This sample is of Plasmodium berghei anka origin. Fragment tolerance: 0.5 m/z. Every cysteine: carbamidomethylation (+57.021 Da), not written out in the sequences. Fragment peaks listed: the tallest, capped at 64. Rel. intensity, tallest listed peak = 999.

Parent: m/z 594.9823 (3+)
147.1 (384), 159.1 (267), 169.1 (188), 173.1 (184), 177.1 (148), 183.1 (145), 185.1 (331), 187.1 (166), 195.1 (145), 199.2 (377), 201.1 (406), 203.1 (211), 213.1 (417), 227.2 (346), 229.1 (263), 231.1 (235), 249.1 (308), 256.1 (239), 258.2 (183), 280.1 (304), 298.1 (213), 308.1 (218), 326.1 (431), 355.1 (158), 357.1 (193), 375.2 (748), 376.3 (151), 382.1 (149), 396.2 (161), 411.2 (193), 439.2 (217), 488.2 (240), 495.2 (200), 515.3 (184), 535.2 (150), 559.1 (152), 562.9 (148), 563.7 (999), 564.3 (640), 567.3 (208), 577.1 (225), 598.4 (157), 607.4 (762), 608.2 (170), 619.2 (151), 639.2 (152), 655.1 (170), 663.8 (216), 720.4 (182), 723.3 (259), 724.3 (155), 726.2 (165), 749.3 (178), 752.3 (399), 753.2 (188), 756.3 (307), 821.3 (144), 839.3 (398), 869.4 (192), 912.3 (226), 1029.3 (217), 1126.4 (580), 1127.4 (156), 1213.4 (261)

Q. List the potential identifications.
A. ETILLSPCLHMLPMK [0.99]

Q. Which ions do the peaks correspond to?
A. 147.1 (y1) | 375.2 (y3) | 488.2 (y4) | 619.2 (y5) | 756.3 (y6) | 869.4 (y7) | 1029.3 (y8) | 515.3 (y8^2) | 1126.4 (y9) | 563.7 (y9^2) | 1213.4 (y10) | 607.4 (y10^2) | 663.8 (y11^2) | 720.4 (y12^2) | 231.1 (b2) | 357.1 (y3-18) | 598.4 (y10-18^2) | 213.1 (b2-18) | 326.1 (b3-18) | 439.2 (b4-18) | 639.2 (b11-18^2 or b6-18) | 376.3 (y3 iso1) | 1127.4 (y9 iso1)

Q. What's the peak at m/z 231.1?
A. m/z 231.1, ion b2, the first 2 residues (ET), charge 1+.

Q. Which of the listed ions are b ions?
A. b2.

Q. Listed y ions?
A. y1, y3, y4, y5, y6, y7, y8, y9, y10, y11 and y12.